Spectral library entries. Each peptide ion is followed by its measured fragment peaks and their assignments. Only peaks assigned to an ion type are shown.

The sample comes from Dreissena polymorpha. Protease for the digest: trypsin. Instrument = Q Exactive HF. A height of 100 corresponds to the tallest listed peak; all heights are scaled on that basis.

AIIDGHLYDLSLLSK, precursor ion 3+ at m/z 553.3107
(129.102,17) (y1-H2O)
(130.086,6) (y1-NH3)
(136.076,2) (imm. Y)
(147.113,14) (y1)
(157.134,100) (a2)
(167.092,7) (int(GH-CO))
(173.128,3) (int(LS-CO))
(185.128,19) (b2)
(195.088,13) (int(GH))
(201.123,8) (int(LS))
(216.134,6) (y2-H2O)
(223.156,4) (int(HL-CO))
(229.119,5) (int(ID))
(234.145,31) (y2)
(251.151,6) (int(HL))
(296.196,2) (int(LSL-H2O))
(308.172,6) (int(GHL))
(310.115,18) (int(DGH))
(314.208,4) (int(LSL))
(347.229,14) (y3)
(392.181,2) (int(LYD))
(423.199,24) (int(IDGH))
(429.235,2) (int(DLSL))
(460.312,5) (y4)
(547.348,6) (y5)
(594.834,4) (y10^2)
(623.344,4) (y11^2)
(660.430,5) (y6)
(680.858,6) (y12^2)
(737.405,6) (y13^2)
(775.459,7) (y7)
(938.518,22) (y8)
(1051.603,16) (y9)
ID confidence: 99%

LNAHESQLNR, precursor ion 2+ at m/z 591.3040
(86.097,34) (imm. L/I)
(101.072,4) (imm. Q)
(110.072,74) (imm. H)
(158.093,6) (y1-NH3)
(175.120,20) (y1)
(181.109,8) (int(AH-CO))
(209.104,22) (int(AH))
(211.109,7) (b2-NH3)
(228.135,44) (b2)
(267.110,13) (int(HE))
(289.162,6) (y2)
(338.145,5) (int(AHE))
(402.247,14) (y3)
(442.224,67) (y7^2)
(477.744,19) (y8^2)
(530.307,7) (y4)
(534.766,15) (y9^2)
(565.271,5) (b5)
(582.794,8) (precursor-NH3^2)
(617.335,79) (y5)
(728.365,7) (y6-H2O)
(746.378,100) (y6)
(883.440,35) (y7)
(954.477,26) (y8)
ID confidence: 99%